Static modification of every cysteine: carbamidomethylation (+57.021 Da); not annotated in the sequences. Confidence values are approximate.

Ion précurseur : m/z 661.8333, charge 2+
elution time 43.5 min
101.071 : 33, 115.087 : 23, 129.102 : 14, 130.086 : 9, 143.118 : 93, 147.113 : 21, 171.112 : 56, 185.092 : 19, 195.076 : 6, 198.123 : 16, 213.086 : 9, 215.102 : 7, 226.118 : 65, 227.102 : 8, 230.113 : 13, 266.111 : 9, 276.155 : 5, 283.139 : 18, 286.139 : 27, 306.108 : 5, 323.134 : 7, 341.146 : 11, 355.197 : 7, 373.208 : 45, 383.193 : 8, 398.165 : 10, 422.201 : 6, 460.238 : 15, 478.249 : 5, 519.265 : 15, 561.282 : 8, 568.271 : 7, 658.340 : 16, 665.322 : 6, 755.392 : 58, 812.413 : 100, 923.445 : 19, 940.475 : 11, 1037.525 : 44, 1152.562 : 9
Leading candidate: AVDPQGPPTSPEK, secure
Mods: none
Precursor mass error: +0.5 ppm
Matched intensity: 90%
Backbone bonds with an ion: 11 of 12
Protein match: Titin isoform X1 (ttn.2, A0AC58GHF7)
Protein positions: 13981-13993
Measured neutral mass: 1321.652 Da
Order taken from the database: A1-V2
Peak labels:
- 147.113: y1 +K
- 276.155: y2 +E
- 373.208: y3 +P
- 460.238: y4 +S
- 561.282: y5 +T
- 658.340: y6 +P
- 755.392: y7 +P
- 812.413: y8 +G
- 940.475: y9 +Q
- 1037.525: y10 +P
- 519.265: y10++
- 171.112: b2 +AV
- 286.139: b3 +D
- 383.193: b4 +P
- 568.271: b6 +QG
- 665.322: b7 +P
- 129.102: y1-H2O
- 130.086: y1-NH3
- 355.197: y3-H2O
- 923.445: y9-NH3
- 143.118: a2
- 185.092: internal SP
- 198.123: internal PQ-CO
- 213.086: internal DP
- 215.102: internal VD
- 226.118: internal PQ
- 227.102: internal PE
- 283.139: internal PQG
- 341.146: internal DPQ
- 398.165: internal DPQG
- 101.071: immonium Q

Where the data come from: The biological material was derived from Danio rerio. Experimental condition: material: whole larvae; time: 6 days post fertilization. The protein sample was treated with trypsin for digestion. Instrument used: Q Exactive.